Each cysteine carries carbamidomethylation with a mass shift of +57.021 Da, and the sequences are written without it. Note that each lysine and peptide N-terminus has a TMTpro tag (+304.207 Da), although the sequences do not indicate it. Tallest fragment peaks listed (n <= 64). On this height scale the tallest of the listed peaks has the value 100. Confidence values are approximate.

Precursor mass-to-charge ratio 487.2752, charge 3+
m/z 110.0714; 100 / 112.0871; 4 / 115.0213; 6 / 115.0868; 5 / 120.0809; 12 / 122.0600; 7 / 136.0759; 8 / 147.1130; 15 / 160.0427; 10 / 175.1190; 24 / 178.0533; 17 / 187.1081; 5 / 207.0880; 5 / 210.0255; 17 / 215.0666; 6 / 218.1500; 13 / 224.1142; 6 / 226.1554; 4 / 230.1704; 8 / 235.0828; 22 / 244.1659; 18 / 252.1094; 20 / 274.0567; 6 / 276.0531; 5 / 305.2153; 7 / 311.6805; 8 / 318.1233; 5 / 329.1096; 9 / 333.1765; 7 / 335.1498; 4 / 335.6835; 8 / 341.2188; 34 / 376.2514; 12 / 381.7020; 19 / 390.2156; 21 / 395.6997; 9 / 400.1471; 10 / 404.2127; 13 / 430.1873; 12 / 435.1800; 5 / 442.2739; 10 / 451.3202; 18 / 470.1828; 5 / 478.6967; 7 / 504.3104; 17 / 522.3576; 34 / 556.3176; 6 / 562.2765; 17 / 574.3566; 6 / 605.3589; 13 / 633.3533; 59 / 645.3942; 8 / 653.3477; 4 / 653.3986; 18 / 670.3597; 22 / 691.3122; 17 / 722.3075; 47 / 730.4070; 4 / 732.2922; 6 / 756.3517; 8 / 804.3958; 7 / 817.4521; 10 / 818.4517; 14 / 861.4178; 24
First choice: HNNHMAK (confidence 99%)
Chemical formula: C50[13C]14H104N16[15N]4O16S; Calculated mass: 1458.8011 Da; Matched intensity: 28%; Bonds covered: 6 of 6; Observed mass: 1458.804 Da; Order not fixed by the main ion series: none
Explained peaks:
mz,ion
110.0714,imm H
522.3576,y2
670.3597,b3
451.3202,y1
653.3986,y3
404.2127,b4²⁺
442.2739,b1
395.6997,b4-NH3²⁺
335.6835,b3²⁺
305.2153,whole tag
556.3176,b2
730.4070,p²⁺

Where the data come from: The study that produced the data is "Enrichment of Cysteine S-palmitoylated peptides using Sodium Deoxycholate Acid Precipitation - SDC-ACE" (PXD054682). Species in the dataset: Acyrthosiphon pisum and Mus musculus. Conditions of this sample: material: tissue membrane protein fraction (pooled TMT mix of six tissues); tmt channels: kidney, heart, brain, liver, brown adipose tissue, white adipose tissue (2 replicates each), tissue mixture; extract: SDC-ACE enriched de-palmitoylated peptides; method: TMTpro labelling, high pH RP fractionation, Orbitrap Exploris 480, HCD; fraction: high pH fraction 05. Cleaved with trypsin. Fragmentation | HCD.